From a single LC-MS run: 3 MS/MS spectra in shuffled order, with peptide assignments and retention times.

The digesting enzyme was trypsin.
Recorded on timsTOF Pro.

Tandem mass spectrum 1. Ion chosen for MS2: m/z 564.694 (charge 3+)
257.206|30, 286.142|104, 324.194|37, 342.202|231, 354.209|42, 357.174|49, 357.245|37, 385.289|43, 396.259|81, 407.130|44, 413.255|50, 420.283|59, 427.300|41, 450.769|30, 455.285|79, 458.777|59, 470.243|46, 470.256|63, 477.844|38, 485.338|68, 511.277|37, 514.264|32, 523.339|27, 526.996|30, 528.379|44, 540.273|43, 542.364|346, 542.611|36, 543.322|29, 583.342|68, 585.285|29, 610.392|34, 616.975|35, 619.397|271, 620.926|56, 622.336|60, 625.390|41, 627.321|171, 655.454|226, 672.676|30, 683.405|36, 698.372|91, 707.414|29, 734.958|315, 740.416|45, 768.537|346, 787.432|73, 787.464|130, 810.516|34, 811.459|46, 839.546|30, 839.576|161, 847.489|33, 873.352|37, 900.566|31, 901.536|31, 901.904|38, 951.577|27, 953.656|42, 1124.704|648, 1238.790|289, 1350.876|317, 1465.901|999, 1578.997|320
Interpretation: LLDIIGDLALIGKPIK
Estimated probability: 99%
Ion assignments:
286.142: int(IGD)
324.194: b3-H2O
342.202: b3
357.174: int(GDLA)
357.245: y3
396.259: int(IGKP)
420.283: y8++
455.285: b4
485.338: y4
526.996: y15+++
542.364: y5
610.392: y12-H2O++
619.397: y12++
625.390: b6
655.454: y6
740.416: b7
768.537: y7
839.576: y8
1124.704: y11
1350.876: y13
1465.901: y14
1578.997: y15
RT (min): 78.1

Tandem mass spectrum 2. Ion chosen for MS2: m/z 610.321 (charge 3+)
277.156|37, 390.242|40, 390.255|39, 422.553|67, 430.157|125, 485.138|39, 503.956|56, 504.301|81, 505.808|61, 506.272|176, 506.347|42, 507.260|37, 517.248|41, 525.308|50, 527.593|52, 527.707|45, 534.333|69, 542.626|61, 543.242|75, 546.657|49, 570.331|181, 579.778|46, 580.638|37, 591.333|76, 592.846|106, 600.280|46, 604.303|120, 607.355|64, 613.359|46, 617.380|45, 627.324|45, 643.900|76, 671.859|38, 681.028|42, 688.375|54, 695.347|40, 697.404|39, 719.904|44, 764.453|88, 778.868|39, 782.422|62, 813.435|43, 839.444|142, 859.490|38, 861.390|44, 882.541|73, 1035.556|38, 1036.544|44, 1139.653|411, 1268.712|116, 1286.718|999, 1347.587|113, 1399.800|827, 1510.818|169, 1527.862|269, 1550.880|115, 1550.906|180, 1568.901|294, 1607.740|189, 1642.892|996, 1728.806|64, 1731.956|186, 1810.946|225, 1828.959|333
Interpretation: GEDQLFEQLRPLVER
Estimated probability: 99%
Ion assignments:
430.157: b4
505.808: y8++
543.242: b5
570.331: y9++
600.280: b10-NH3++
613.359: y5
813.435: y13-NH3++
882.541: y7
1139.653: y9
1268.712: y10-H2O
1286.718: y10
1399.800: y11
1527.862: y12
1642.892: y13
1828.959: precursor
Likely also present: VYIIAHVPVGYLPYAR/3 at m/z 611.01, with y4 506.272, b6 697.404, y6 782.422, y7 839.444, y9 1035.556, y14 1568.901, y15 1731.956
RT (min): 61.3

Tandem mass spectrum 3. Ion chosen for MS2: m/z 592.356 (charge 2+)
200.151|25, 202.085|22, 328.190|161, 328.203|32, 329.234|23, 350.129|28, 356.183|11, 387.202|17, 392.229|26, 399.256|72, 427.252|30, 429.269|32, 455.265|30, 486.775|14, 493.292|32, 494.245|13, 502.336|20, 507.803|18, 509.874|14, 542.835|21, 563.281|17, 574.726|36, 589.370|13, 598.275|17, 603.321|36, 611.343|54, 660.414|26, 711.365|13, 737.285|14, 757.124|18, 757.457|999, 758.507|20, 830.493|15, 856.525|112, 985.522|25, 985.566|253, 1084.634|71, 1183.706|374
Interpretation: VVEVPASNLKK
Estimated probability: 99%
Ion assignments:
328.190: b3
427.252: b4
493.292: y9++
502.336: y4
589.370: y5
660.414: y6
757.457: y7
856.525: y8
985.566: y9
1084.634: y10
1183.706: precursor
RT (min): 17.8